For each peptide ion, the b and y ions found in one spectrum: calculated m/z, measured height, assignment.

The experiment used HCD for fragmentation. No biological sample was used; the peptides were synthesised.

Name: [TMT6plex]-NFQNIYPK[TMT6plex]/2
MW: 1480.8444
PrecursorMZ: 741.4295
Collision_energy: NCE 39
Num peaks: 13
344.213 36 b1
376.276 24 y1
473.328 100 y2
491.282 19 b2
619.340 23 b3
636.392 25 y3
733.383 53 b4
749.476 4 y4
846.467 28 b5
863.519 7 y5
991.577 2 y6
1009.530 16 b6
1138.646 2 y7

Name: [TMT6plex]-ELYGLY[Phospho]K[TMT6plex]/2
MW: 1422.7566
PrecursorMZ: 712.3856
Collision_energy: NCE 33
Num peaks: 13
359.213 100 b1
376.276 36 y1
472.297 88 b2
476.741 6 y5++
619.305 24 y2
635.360 74 b3
692.382 22 b4
732.389 14 y3
789.411 94 y4
805.466 25 b5
952.474 63 y5
1048.495 12 b6
1065.558 37 y6

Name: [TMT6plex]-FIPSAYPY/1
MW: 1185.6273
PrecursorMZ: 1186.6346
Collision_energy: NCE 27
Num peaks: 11
279.134 9 y2
377.239 27 b1
442.197 4 y3
490.323 100 b2
587.375 3 b3
674.407 12 b4
697.319 16 y6
745.445 43 b5
810.403 3 y7
908.508 57 b6
1005.561 2 b7

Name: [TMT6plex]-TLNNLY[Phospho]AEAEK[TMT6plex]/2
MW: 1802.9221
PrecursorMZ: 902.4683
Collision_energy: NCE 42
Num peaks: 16
331.218 86 b1
376.276 100 y1
444.302 35 b2
505.318 25 y2
558.345 37 b3
576.355 34 y3
672.388 44 b4
705.398 14 y4
776.435 17 y5
785.472 22 b5
1019.465 6 y6
1028.502 7 b6
1099.539 3 b7
1132.549 4 y7
1228.581 4 b8
1246.592 2 y8

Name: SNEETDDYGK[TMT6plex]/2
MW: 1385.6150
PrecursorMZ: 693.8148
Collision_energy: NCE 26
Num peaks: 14
202.082 26 b2
331.125 28 b3
376.276 14 y1
433.297 100 y2
460.167 17 b4
561.215 11 b5
593.277 11 y8++
596.361 40 y3
711.387 29 y4
826.414 43 y5
927.462 58 y6
954.332 6 b8
1056.505 21 y7
1185.547 9 y8

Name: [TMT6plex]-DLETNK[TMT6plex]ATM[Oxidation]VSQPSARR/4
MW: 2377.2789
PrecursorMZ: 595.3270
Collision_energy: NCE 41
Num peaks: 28
175.119 100 y1
201.632 4 y3++
245.148 1 y4++
293.675 65 y5++
331.220 3 y2
345.197 49 b1
357.704 9 y6++
401.220 16 y7++
402.257 4 y3
450.754 11 y8++
458.281 37 b2
489.289 13 y4
526.298 17 y12+++
564.312 3 y13+++
580.340 97 b6++
586.342 83 y5
587.324 84 b3
615.858 69 b7++
666.382 86 b8++
688.371 28 b4
714.401 33 y6
735.396 4 b16+++
739.900 18 b9++
801.433 34 y7
802.414 28 b5
832.950 4 b11++
900.501 5 y8
1024.540 4 b15++

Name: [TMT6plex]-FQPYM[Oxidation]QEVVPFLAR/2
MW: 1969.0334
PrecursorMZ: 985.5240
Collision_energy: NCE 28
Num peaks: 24
175.119 20 y1
246.156 5 y2
359.240 3 y3
377.239 46 b1
505.297 100 b2
506.309 25 y4
602.350 3 b3
603.361 41 y5
702.430 9 y6
733.379 4 y12++
765.413 9 b4
797.408 2 y13++
801.498 11 y7
912.449 3 b5
930.541 4 y8
1040.507 2 b6
1058.599 6 y9
1169.550 5 b7
1205.635 4 y10
1268.618 6 b8
1367.687 14 b9
1368.698 13 y11
1465.751 18 y12
1593.809 3 y13

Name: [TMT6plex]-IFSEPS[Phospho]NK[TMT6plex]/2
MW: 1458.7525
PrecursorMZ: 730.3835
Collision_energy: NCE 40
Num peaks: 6
343.254 100 b1
376.276 45 y1
490.319 71 y2
577.355 39 b3
706.397 78 b4
803.450 6 b5

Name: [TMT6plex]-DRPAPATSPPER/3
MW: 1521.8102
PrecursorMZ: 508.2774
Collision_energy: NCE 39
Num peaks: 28
175.119 100 y1
249.637 14 y4++
251.153 25 b2++
299.679 3 b3++
304.162 1 y2
335.198 16 b4++
345.197 14 b1
383.724 7 b5++
401.214 15 y3
419.243 10 b6++
427.722 7 y8++
463.241 1 y9++
469.766 18 b7++
498.267 56 y4
501.298 7 b2
513.282 89 b8++
561.809 6 b9++
585.299 22 y5
589.817 9 y11++
610.335 4 b10++
669.388 2 b4
674.857 17 b11++
686.347 22 y6
757.384 13 y7
854.437 20 y8
938.526 1 b7
1022.527 7 y10
1025.558 4 b8

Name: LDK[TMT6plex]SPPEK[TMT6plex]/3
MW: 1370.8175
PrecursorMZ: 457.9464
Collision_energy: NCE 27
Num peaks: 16
229.118 4 b2
293.692 8 b3++
301.689 10 y3++
337.208 5 b4++
350.216 100 y4++
376.276 8 y1
385.734 18 b5++
393.732 3 y5++
434.260 4 b6++
505.318 5 y2
572.361 3 y6++
586.376 6 b3
602.371 49 y3
629.874 4 y7++
673.408 40 b4
699.424 19 y4